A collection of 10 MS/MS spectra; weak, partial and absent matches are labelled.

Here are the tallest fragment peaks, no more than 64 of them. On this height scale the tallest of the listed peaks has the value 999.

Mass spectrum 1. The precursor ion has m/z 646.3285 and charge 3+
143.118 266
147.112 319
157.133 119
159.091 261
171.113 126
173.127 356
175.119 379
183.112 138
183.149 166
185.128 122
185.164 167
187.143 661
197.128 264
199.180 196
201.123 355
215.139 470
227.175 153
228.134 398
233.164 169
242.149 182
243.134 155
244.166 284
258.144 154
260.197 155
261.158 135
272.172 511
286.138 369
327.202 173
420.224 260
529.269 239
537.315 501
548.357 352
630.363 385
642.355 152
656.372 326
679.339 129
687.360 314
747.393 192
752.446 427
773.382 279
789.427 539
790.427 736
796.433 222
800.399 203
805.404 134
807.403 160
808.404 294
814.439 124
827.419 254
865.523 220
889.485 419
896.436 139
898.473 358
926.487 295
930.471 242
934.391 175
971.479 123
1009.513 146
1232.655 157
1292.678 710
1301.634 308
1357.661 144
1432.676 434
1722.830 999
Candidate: unknown
Precursor neutral mass: 1935.964 Da

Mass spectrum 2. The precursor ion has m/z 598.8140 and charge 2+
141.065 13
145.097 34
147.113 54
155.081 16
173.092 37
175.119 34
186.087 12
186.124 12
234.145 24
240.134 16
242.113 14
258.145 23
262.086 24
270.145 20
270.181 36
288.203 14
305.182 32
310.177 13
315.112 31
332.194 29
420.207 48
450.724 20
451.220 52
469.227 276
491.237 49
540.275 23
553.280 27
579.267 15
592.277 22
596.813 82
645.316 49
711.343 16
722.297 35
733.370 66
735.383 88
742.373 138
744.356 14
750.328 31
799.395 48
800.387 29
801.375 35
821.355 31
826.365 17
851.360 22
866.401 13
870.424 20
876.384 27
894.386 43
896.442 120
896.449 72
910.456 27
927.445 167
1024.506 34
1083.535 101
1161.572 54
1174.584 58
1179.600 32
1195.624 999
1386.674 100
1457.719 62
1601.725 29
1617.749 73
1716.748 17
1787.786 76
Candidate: LK[+27.9949]GHC[+57.0215]QLGQK
Reliability: 0.40
Other contenders: something unlisted - 0.60
Precursor neutral mass: 1195.613 Da
Assigned peaks: 147.11 y1, 258.15 y2-NH3, 270.18 b2, 310.18 b3-NH3, 332.19 y3, 733.37 y6, 870.42 y7, 927.45 y8, 1083.54 y9

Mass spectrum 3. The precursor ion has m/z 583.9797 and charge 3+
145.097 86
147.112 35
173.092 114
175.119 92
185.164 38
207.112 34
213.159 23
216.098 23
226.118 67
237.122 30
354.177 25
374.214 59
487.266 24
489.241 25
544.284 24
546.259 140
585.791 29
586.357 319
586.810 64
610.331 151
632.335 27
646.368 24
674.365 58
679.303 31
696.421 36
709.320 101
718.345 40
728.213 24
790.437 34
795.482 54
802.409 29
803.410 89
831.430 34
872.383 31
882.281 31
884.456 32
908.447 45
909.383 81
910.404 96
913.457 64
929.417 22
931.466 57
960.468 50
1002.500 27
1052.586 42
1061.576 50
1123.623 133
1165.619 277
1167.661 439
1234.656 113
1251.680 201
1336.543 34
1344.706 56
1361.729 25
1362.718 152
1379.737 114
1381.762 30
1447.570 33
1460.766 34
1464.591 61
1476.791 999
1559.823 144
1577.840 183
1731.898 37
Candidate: TATPQQAQEVHEK[+14.0157]LR
Reliability: 0.70
Other contenders: TATPQQAQEVHE[+14.0157]KLR - 0.15; something unlisted - 0.15
Positional isomers that this scan does not fully resolve.
Protein's organism: Homo sapiens; Precursor neutral mass: 1748.917 Da
Assigned peaks, taking the likeliest candidate: 145.10 a2, 173.09 b2, 175.12 y1, 226.12 int PQ, 354.18 int PQQ, 696.42 y5, 795.48 y6, 1052.59 y8, 1123.62 y9, 1234.66 y10-NH3, 1251.68 y10, 1361.73 y11-H2O, 1362.72 y11-NH3, 1379.74 y11, 1476.79 y12, 1559.82 y13-H2O, 1577.84 y13

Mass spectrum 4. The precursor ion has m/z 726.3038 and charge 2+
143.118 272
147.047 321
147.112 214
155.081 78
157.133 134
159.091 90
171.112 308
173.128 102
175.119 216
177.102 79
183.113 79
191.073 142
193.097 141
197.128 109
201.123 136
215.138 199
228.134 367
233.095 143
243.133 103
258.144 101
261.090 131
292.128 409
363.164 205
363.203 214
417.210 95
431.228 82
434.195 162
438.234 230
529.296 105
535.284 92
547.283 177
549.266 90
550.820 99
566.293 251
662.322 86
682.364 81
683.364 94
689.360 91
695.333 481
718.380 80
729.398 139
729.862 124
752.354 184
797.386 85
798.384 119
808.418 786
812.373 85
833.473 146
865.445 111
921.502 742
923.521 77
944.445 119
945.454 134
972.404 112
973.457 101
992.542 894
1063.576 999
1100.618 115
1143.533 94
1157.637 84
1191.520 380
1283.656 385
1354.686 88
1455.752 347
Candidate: not identified
Precursor neutral mass: 1450.593 Da

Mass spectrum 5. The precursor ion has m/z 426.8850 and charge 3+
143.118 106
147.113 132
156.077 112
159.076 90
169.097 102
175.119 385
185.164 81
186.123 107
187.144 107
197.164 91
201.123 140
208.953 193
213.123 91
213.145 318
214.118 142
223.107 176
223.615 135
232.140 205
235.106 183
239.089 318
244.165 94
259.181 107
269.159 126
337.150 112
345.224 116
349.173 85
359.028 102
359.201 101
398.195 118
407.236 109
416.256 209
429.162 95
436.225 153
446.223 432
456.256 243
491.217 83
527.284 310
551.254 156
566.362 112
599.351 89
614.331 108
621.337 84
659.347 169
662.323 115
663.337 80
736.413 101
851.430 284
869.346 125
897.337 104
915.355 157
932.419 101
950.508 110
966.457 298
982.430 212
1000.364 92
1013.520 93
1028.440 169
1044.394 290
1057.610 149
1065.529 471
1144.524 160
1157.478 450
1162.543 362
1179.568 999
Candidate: VNVDAVGGEALGR plus a sodium ion in place of a proton (+21.982 Da), site not determined
Reliability: 0.90
Protein's organism: Homo sapiens; Precursor neutral mass: 1277.633 Da
Assigned peaks: 175.12 y1, 186.12 a2, 214.12 b2, 232.14 y2, 345.22 y3, 659.35 y7, 966.46 y10, 1065.53 y11, 1162.54 y12-NH3, 1179.57 y12

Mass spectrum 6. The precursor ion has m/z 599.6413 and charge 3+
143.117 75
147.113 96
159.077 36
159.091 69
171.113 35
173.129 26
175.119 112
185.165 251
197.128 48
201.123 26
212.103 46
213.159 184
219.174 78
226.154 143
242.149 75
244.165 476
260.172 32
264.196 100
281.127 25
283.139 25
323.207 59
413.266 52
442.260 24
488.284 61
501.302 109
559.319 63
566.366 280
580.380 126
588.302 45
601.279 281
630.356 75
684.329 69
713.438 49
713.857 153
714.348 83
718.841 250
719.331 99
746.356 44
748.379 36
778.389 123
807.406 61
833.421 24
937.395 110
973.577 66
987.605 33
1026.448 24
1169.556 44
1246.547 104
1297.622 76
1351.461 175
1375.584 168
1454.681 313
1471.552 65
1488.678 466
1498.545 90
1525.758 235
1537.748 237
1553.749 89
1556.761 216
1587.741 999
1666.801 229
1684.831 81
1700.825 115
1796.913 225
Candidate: LQEGQTLEFLVASVPK plus a calcium ion in place of two protons (+37.947 Da), site not determined
Reliability: 0.40
Other contenders: something unlisted - 0.60
Precursor neutral mass: 1795.902 Da
Assigned peaks: 147.11 y1, 226.15 y2-H2O, 242.15 b2, 244.17 y2, 501.30 y5, 778.39 y14++, 937.40 b8, 1454.68 b13, 1525.76 a14, 1537.75 y14-H2O, 1553.75 b14, 1666.80 y15-NH3, 1796.91 precursor

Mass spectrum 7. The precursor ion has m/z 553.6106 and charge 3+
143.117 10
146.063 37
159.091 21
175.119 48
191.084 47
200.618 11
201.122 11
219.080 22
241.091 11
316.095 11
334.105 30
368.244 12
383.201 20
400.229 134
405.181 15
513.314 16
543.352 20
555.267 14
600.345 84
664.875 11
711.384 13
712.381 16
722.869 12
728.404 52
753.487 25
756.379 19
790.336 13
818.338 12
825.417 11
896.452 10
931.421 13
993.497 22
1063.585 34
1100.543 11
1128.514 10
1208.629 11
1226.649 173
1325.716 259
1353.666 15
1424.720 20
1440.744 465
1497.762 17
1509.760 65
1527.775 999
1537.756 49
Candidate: not identified
Precursor neutral mass: 1657.810 Da

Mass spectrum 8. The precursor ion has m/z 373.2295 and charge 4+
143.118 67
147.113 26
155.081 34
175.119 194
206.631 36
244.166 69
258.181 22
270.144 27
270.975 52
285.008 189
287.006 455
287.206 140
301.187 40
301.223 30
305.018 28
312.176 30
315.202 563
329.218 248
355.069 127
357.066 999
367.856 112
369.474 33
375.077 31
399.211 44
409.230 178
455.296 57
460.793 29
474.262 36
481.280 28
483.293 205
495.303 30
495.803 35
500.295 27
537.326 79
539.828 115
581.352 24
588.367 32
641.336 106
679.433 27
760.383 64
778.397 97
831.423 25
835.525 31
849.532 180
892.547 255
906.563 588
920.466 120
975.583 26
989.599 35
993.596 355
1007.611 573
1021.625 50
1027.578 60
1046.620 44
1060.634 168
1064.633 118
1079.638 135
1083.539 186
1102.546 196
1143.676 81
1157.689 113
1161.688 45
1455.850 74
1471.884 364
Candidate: no confident match
Precursor neutral mass: 1488.889 Da

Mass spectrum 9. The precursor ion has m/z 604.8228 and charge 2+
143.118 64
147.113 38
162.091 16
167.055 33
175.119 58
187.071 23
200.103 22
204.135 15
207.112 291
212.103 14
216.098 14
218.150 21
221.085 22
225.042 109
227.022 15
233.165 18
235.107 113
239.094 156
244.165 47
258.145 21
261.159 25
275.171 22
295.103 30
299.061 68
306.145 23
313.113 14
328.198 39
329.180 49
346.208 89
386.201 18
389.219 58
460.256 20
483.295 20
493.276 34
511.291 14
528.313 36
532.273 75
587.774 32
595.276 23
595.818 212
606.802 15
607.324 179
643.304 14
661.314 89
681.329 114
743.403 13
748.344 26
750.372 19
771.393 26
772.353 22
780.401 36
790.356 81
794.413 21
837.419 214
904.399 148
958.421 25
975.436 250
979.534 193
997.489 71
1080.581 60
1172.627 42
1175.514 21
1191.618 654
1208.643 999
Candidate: QTK[+14.0157]GVGASGSFR
Reliability: 0.90
Modifications: methylation on K3; Calculated monoisotopic mass: 1207.6309 Da; Protein's organism: Homo sapiens; Precursor neutral mass: 1207.631 Da
Assigned peaks: 175.12 y1, 212.10 b2-H2O, 511.29 b5-NH3, 528.31 b5, 595.82 precursor-H2O++, 681.33 y7, 743.40 b8, 780.40 y8, 837.42 y9, 979.53 y10, 1080.58 y11, 1208.64 precursor

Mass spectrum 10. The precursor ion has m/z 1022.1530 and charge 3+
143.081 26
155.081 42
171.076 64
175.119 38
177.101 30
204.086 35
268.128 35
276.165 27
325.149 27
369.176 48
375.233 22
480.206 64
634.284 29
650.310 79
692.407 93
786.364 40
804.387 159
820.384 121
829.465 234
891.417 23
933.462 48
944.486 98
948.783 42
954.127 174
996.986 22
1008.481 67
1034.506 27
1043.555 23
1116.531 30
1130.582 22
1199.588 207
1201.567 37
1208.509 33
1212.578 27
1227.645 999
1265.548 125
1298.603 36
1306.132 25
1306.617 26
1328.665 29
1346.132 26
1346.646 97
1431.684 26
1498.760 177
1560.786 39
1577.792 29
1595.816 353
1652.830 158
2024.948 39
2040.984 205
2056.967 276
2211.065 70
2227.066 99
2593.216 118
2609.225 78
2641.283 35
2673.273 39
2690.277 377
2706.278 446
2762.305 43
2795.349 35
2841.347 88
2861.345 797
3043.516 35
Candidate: GFPGPP[+15.9949]GPDGLP[+15.9949]GSM[+15.9949]GPP[+15.9949]GTPSVDHGFLVTR
Reliability: 0.65
Other contenders: something unlisted - 0.35
Precursor neutral mass: 3063.437 Da
Assigned peaks: 143.08 int P[+15.9949]G-CO, 155.08 int PG, 171.08 int P[+15.9949]G, 175.12 y1, 177.10 a2, 268.13 int GPP[+15.9949], 276.17 y2, 325.15 int GPP[+15.9949]G, 369.18 int PP[+15.9949]GT, 375.23 y3, 480.21 int PP[+15.9949]GPD, 692.41 y6, 829.47 y7, 944.49 y8, 1008.48 b11, 1043.56 y9, 1130.58 y10, 1227.65 y11, 1498.76 y14, 1577.79 y15-H2O, 1595.82 y15, 1652.83 y16, 2056.97 y20, 2227.07 y22, 2609.23 y26, 2706.28 y27

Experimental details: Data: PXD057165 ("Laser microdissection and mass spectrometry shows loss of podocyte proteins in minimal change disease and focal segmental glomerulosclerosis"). Source species: Homo sapiens. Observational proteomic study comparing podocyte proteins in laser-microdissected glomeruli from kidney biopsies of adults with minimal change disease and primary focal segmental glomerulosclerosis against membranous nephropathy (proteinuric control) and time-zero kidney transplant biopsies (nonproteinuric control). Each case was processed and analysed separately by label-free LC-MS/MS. The sample: material: kidney glomeruli (laser-microdissected, FFPE biopsy); clinical group: membranous nephropathy. Enzyme used for proteolysis: trypsin. Spectrometer: Q Exactive.